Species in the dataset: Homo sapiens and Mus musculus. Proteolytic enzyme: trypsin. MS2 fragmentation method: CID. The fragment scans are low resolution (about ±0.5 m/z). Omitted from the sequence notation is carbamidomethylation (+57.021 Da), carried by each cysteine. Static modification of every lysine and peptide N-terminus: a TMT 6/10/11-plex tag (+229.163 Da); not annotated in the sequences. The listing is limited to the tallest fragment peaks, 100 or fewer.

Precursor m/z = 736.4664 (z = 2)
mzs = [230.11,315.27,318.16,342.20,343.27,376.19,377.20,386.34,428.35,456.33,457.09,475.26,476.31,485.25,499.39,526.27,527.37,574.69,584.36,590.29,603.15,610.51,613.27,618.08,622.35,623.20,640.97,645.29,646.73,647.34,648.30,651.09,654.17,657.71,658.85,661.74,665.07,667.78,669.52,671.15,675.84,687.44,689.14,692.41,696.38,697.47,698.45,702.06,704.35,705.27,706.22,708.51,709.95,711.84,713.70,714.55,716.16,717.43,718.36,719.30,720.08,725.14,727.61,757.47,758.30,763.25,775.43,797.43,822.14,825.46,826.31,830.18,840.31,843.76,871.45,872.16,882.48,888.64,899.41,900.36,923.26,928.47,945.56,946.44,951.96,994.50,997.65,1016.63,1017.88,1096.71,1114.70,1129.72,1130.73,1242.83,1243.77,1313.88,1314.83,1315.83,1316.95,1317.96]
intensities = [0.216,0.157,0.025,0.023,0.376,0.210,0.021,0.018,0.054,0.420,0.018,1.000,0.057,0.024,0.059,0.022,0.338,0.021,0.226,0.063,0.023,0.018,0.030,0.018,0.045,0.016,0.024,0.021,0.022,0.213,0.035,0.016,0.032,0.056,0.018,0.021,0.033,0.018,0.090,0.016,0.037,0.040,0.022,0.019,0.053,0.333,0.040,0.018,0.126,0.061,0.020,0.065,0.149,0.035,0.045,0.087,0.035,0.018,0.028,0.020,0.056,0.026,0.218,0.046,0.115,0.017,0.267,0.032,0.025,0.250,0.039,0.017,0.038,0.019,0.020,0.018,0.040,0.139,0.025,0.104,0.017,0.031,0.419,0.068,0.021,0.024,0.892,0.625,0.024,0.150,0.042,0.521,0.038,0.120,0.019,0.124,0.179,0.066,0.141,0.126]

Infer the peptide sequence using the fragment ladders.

From precursor m/z 736.4664 and charge 2+, the neutral mass comes to 1470.918 Da.

y series, read from the C-terminus, beginning at water plus a proton (19.018):
y1 376.19: +357.17 = K(+229.16)
y2 475.26: +99.07 = V
y3 590.29: +115.03 = D
y4 647.34: +57.05 = G
y5 775.43: +128.09 = Q
y6 888.64: +113.21 = L/I
y7 945.56: +56.92 = G
y8 1016.63: +71.07 = A
y9 1129.72: +113.09 = L/I
Difference between MH+ and the last y ion: 342.21 = L/I with the terminal +229.16

Here is the b series, read from the N-terminus and starting from a proton (1.007):
b1 343.27: +342.26 = L/I with the terminal +229.16
b2 456.33: +113.06 = L/I
b3 527.37: +71.04 = A
b4 584.36: +56.99 = G
b5 697.47: +113.11 = L/I
b6 825.46: +127.99 = Q
b7 882.48: +57.02 = G
b8 997.65: +115.17 = D
b9 1096.71: +99.06 = V
From the last b ion up to MH+ less water: 357.20 = K(+229.16)

So the match is IIAGIQGDVK, and its mass works out to 1470.918 Da. Telling L from I takes more than these masses.

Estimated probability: 99%
Explained peaks: {"y2": 475.26, "b8": 997.65, "y8": 1016.63, "y9": 1129.72, "b2": 456.33, "y7": 945.56, "b1": 343.27, "b3": 527.37, "b5": 697.47, "y5": 775.43, "b6": 825.46, "b4": 584.36, "precursor-H2O++": 727.61, "y4": 647.34, "y1": 376.19, "a1": 315.27, "b9": 1096.71, "y6": 888.64, "a5": 669.52, "y7 iso1": 946.44, "y3": 590.29, "a3": 499.39, "y2 iso1": 476.31, "a2": 428.35, "y5-H2O": 757.47, "b7": 882.48, "b5 iso1": 698.45, "b6 iso1": 826.31, "y9 iso1": 1130.73, "y4 iso1": 648.30, "y7-NH3": 928.47, "y1 iso1": 377.20, "y6-NH3": 871.45}